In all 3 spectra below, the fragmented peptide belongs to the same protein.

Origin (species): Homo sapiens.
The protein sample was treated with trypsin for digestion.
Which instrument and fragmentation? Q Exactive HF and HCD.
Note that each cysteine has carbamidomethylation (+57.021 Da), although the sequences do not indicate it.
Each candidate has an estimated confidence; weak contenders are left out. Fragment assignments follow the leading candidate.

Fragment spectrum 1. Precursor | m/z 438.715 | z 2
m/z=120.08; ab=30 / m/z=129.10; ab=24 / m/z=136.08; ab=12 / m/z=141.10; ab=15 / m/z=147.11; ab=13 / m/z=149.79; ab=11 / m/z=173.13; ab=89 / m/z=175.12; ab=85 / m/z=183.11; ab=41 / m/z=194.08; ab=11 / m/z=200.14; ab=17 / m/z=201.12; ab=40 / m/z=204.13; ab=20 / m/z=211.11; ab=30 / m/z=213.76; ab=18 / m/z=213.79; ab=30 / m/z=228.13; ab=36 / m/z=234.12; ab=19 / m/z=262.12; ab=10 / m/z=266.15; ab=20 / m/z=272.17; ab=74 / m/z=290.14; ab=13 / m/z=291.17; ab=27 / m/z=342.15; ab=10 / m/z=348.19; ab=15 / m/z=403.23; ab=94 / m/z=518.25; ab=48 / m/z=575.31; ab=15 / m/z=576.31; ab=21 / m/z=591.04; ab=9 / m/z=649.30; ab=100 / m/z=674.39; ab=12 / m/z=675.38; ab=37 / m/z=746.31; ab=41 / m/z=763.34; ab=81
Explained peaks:
175.12: y1
200.14: a2
211.11: b2-NH3
228.13: b2
290.14: y2
342.15: b3-NH3
403.23: y3
518.25: y4
649.30: y5
746.31: y6-NH3
763.34: y6
Best hit: LNMDLDR - almost certain, 99%

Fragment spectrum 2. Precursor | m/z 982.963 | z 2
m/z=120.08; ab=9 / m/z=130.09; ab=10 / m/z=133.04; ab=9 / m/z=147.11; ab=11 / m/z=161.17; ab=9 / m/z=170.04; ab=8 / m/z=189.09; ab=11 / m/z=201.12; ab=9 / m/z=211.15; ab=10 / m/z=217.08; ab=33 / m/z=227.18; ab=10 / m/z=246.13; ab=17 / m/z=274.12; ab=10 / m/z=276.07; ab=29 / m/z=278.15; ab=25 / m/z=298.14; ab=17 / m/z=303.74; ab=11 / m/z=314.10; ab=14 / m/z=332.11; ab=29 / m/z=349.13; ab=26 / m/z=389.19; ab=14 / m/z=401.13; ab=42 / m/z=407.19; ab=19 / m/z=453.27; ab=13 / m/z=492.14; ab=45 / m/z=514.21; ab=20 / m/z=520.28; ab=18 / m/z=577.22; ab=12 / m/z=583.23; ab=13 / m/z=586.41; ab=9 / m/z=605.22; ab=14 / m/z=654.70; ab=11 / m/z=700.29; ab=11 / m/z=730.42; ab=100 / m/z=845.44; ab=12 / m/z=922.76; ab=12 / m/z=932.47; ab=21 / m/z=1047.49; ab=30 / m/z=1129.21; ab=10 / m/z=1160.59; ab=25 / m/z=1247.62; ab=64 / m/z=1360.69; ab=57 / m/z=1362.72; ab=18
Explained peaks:
130.09: y1-NH3
133.04: C(cam) immonium
147.11: y1
189.09: a2
201.12: internal LS
211.15: internal PL
217.08: b2
227.18: internal IL
246.13: internal CI-CO
274.12: internal CI
276.07: internal DC
278.15: y2
314.10: b3-H2O
332.11: b3
407.19: y3
453.27: internal PLLE
492.14: b4
520.28: y4
605.22: b5
700.29: b6-H2O
730.42: y6
845.44: y7
932.47: y8
1047.49: y9
1160.59: y10
1247.62: y11
1360.69: y12
Best hit: SEDCILSLDSDPLLEMK - almost certain, 99%

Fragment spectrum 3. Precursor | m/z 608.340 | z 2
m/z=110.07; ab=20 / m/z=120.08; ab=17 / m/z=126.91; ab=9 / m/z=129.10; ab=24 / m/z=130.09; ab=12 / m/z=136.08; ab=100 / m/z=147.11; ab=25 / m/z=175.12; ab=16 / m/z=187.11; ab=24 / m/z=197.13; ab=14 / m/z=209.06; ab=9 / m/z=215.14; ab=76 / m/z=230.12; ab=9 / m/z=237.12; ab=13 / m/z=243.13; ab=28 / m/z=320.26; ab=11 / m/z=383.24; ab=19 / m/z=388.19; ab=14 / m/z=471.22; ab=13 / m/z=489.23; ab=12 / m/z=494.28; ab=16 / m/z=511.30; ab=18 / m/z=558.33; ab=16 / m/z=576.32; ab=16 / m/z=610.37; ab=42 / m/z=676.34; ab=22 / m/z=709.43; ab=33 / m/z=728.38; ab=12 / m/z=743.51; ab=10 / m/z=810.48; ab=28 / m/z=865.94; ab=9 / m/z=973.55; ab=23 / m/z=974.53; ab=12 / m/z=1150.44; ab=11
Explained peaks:
110.07: H immonium
129.10: y1-H2O
130.09: y1-NH3
136.08: Y immonium
147.11: y1
215.14: a2
243.13: b2
383.24: y3
388.19: b3-H2O
489.23: b4-H2O
494.28: y4-NH3
511.30: y4
610.37: y5
709.43: y6
810.48: y7
973.55: y8
Best hit: ELYTVVQHVK - almost certain, 99%

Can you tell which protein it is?
Wings apart-like protein homolog (WAPL, Q7Z5K2).

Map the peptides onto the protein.
SEDCILSLDSDPLLEMK (248-264), ELYTVVQHVK (631-640), LNMDLDR (732-738).

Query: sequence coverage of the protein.
In residues: 34 of 1190, or 3%.